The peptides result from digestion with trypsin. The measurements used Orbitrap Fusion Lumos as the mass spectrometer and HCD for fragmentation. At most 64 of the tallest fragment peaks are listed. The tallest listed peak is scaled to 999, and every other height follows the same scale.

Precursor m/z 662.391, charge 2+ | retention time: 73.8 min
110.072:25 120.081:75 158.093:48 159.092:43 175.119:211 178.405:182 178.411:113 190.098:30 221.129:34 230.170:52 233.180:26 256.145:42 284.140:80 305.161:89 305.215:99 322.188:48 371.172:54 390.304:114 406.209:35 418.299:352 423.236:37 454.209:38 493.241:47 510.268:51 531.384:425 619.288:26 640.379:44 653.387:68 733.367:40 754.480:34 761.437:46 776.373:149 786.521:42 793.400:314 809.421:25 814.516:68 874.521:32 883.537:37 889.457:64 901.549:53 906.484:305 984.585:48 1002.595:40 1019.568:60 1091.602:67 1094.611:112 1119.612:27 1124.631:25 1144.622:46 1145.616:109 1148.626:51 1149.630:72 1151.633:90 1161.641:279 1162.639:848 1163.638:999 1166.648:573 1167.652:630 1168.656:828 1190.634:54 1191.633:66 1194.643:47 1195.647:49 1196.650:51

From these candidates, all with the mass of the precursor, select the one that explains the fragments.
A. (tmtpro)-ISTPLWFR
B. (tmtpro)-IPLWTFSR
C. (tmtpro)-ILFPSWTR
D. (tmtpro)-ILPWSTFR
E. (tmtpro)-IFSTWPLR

Option D.

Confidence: secure
Interpreted peaks:
175.119 y(1)
322.188 y(2)
423.236 y(3)
510.268 y(4)
793.400 y(6)
906.484 y(7)
418.299 b(1)
531.384 b(2)
814.516 b(4)
901.549 b(5)
1002.595 b(6)
158.093 y(1)-NH3
305.161 y(2)-NH3
406.209 y(3)-NH3
493.241 y(4)-NH3
776.373 y(6)-NH3
889.457 y(7)-NH3
883.537 b(5)-H2O
984.585 b(6)-H2O
390.304 a(1)
786.521 a(4)
653.387 precursor-H2O²⁺
371.172 PWS internal
619.288 PWSTF internal
120.081 imm F
159.092 imm W
305.215 intact tag